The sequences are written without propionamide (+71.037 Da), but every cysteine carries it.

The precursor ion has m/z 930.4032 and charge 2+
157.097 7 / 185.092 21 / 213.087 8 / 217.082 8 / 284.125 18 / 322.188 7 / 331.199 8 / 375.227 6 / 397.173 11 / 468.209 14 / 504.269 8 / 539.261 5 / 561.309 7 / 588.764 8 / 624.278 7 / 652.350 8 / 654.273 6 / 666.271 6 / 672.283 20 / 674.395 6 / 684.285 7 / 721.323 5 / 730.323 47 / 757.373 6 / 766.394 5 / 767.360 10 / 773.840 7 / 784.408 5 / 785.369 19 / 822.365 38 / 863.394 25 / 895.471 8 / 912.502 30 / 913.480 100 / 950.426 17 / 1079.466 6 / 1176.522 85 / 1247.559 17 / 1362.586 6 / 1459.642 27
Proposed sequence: SEPSPDAPESPSSCSPSK, probability 0.99
PTMs: only the fixed ones
Molecular formula: C75H118N20O33S
Monoisotopic mass: 1858.7891 Da
Error: +1.5 ppm
Intensity explained: 61%
Protein match: NHS-like protein 1 (NHSL1, Q5SYE7)
Organism: Homo sapiens
Order taken from the database: S1-E2, P11-S15, P16-K18
Ion assignments: 331.199 [y3], 863.394 [y8], 950.426 [y9], 1079.466 [y10], 1176.522 [y11], 588.764 [y11++], 1247.559 [y12], 624.278 [y12++], 1362.586 [y13], 1459.642 [y14], 730.323 [y14++], 773.840 [y15++], 822.365 [y16++], 217.082 [b2], 684.285 [b7], 721.323 [y14-H2O++], 666.271 [b7-H2O], 157.097 [PS-CO internal], 185.092 [PS internal], 213.087 [PD internal], 284.125 [PDA internal], 397.173 [PSPD internal], 468.209 [PSPDA internal]

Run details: Species: Homo sapiens. The sample: material: anti-Flag immunoprecipitate from whole-cell lysate; extract: Flag affinity pull-down, SDS-PAGE gel bands. Proteolysis was carried out with trypsin. Acquired on Q Exactive HF with HCD.